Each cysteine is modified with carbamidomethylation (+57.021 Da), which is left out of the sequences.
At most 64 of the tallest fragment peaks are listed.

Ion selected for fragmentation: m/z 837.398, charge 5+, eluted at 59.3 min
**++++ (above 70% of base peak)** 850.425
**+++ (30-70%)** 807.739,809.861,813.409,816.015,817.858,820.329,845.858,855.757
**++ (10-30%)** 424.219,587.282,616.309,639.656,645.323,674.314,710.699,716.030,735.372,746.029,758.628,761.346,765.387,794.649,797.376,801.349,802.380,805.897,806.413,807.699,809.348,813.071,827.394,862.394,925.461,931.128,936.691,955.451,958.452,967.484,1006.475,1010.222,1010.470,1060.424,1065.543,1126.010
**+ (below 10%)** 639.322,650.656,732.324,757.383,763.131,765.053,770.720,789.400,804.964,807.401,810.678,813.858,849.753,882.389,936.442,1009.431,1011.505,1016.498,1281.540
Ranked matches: unidentified
Measured neutral mass: 4181.954 Da

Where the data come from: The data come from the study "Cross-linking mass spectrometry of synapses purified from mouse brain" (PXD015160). Species: Mus musculus. Conditions of this sample: material: hippocampal synaptosomes; treatment: DSSO cross-linking. The digestion used trypsin. Fragmentation was carried out by CID, with LTQ Orbitrap as the instrument.